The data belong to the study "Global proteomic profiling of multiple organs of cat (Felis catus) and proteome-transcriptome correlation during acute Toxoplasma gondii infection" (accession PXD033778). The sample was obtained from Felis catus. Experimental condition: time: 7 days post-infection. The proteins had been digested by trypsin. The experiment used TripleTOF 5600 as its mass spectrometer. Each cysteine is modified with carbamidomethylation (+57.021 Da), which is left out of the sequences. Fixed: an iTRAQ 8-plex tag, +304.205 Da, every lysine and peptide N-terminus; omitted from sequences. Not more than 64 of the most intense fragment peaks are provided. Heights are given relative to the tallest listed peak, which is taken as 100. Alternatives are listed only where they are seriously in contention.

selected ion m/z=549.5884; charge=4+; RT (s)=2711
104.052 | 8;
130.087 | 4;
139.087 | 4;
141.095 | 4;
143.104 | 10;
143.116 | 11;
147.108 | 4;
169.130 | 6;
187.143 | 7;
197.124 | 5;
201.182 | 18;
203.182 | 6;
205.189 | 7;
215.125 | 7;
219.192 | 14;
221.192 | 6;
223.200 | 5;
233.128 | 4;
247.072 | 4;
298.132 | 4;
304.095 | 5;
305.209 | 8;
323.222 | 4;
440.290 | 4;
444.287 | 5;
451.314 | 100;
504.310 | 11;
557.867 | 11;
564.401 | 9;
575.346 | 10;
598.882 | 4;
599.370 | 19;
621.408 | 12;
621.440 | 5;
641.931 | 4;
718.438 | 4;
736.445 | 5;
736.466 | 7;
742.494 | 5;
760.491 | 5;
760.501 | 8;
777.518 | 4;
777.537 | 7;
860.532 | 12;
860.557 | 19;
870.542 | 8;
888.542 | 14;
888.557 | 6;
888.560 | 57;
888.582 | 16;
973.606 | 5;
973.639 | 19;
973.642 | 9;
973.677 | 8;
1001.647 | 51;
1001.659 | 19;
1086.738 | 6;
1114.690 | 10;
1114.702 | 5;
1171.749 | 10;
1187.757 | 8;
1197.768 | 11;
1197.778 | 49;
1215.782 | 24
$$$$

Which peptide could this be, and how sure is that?
RIVSQLLTLMDGLK
Assignment confidence: 99%

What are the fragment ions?
451.314 y1, 564.401 y2, 736.445 y4, 718.438 y10(2+), 760.501 b4, 888.557 b5, 1001.647 b6, 557.867 b7(2+), 1215.782 b8, 742.494 b4-H2O, 870.542 b5-H2O, 1197.768 b8-H2O, 860.557 a5, 973.642 a6, 304.095 internal-MDG, 104.052 imm(M)

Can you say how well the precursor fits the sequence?
m/z (calc) = 549.5906; error = -4.0 ppm.

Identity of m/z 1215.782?
At m/z 1215.782: b8, corresponding to the first 8 residues (RIVSQLLT), charge 1+.

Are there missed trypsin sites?
1 found, after R1.